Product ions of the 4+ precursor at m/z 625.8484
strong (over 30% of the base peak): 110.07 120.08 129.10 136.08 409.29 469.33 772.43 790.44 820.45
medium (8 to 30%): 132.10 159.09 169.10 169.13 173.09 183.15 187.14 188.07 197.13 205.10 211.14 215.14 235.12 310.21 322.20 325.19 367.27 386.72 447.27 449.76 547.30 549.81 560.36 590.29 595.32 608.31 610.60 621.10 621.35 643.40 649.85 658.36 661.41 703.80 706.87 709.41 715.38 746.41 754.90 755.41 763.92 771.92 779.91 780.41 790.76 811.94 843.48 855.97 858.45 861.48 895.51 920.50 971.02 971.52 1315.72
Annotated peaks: H immonium 110.07; y1 132.10; int. AP 169.10; int. PV-CO 169.13; int. PL-CO 183.15; int. LT-CO 187.14; int. PV 197.13; int. PL 211.14; int. LT 215.14; b2 235.12; int. PVL 310.21; b6-H2O^2 322.20; int. PLN 325.19; b7-H2O^2 386.72; b4 447.27; y14^3 547.30; b5 560.36; p-H2O^4 621.35; b6-H2O 643.40; y11-NH3^2 649.85; y11^2 658.36; b6 661.41; y12-NH3^2 706.87; y12^2 715.38; y13^2 771.92; b7-H2O 772.43; b7 790.44; y14-NH3^2 811.94; y14^2 820.45; b8-H2O 843.48; y15^2 855.97; b8 861.48; y16^2 920.50; y17^2 971.02; y17^2 isotope 971.52; y11 1315.72
Potential peptides:
1. HPVLLTEAPLNPKANREKMTQI (90%)
Mods: none
Calculated mass: 2499.3632 Da
Mass error: +0.5 ppm
Bond coverage: 10 of 21
Observed mass: 2499.364 Da
Order not fixed by the main ion series: H1-P2, V3-L4, P12-Q21

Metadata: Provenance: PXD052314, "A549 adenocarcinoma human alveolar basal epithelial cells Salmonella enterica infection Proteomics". The study covers Escherichia coli and Homo sapiens. Sample conditions: strain: A549; material: cells. The analysis was done without digesting the sample with a protease. Mass spectrometer Orbitrap Exploris 480, fragmentation HCD.